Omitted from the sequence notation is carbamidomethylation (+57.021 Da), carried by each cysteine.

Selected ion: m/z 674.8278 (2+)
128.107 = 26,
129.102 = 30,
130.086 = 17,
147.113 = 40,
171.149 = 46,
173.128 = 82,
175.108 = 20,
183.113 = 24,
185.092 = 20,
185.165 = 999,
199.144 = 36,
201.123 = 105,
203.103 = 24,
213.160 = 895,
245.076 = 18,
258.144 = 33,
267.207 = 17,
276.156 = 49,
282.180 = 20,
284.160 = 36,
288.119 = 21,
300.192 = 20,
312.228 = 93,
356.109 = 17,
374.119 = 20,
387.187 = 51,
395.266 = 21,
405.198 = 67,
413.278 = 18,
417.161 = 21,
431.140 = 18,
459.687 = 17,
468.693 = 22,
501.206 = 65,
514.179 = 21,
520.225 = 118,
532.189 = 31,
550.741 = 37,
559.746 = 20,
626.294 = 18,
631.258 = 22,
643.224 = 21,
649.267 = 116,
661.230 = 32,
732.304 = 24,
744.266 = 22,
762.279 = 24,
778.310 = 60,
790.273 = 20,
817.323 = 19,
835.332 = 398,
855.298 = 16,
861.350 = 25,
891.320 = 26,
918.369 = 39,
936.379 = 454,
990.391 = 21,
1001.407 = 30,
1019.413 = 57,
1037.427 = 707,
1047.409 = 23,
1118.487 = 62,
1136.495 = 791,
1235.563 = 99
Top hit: IVVTTGEEDEEK (99%)
PTMs: none; Calculated mass: 1347.6406 Da; Explained intensity: 92%; Backbone bonds with an ion: 11 of 11; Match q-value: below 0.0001; Protein match: E3 SUMO-protein ligase RanBP2-like (LOC113492734, A0A7E5VD10); Residues: 2569-2580; Observed mass: 1347.641 Da
Ions assigned:
185.165  a2
213.160  b2
1136.495  y10
1037.427  y9
936.379  y8
835.332  y7
520.225  y4
649.267  y5
201.123  int. VT
1235.563  y11
312.228  b3
173.128  int. VT-CO
405.198  y3
1118.487  y10-H2O
778.310  y6
1019.413  y9-H2O
387.187  y3-H2O
276.156  y2
171.149  int. VV-CO
147.113  y1
918.369  y8-H2O
199.144  int. VV
258.144  y2-H2O
129.102  y1-H2O
183.113  int. VT-H2O
203.103  int. TT
631.258  y5-H2O
468.693  y8 2+
417.161  int. TGEE
288.119  int. TGE
395.266  b4-H2O
374.119  int. EED
175.108  int. TT-CO
300.192  int. VVT
185.092  int. TT-H2O
559.746  y10-H2O 2+
282.180  int. VVT-H2O
817.323  y7-H2O
413.278  b4
245.076  int. ED
431.140  int. GEED
356.109  int. EED-H2O
459.687  y8-H2O 2+
130.086  y1-NH3

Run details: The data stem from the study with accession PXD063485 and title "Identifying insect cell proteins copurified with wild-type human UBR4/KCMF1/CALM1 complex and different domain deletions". The sample analysed here came from Trichoplusia ni. Human UBR4/KCMF1/CALM1 E4 ubiquitin ligase complexes (wild type and deletions of the KCMF1 ZZ-DZB domain, the UBR4 BS2 domain or the UBR4 UBL domain) were purified from insect cells. LC-MS identified insect proteins that copurify with the complexes, looking for proteins lost on domain deletion. Digests with three proteases were used to map the native N-termini of the copurified proteins. Each run is a combined search result covering several complex variants. Sample details: strain: High Five cells; material: purified recombinant human UBR4/KCMF1/CALM1 complex with copurified insect proteins; extract: HisTrap affinity and size-exclusion purification. Protease for the digest: trypsin. MS2 spectra: HCD, acquired on Orbitrap Exploris 480.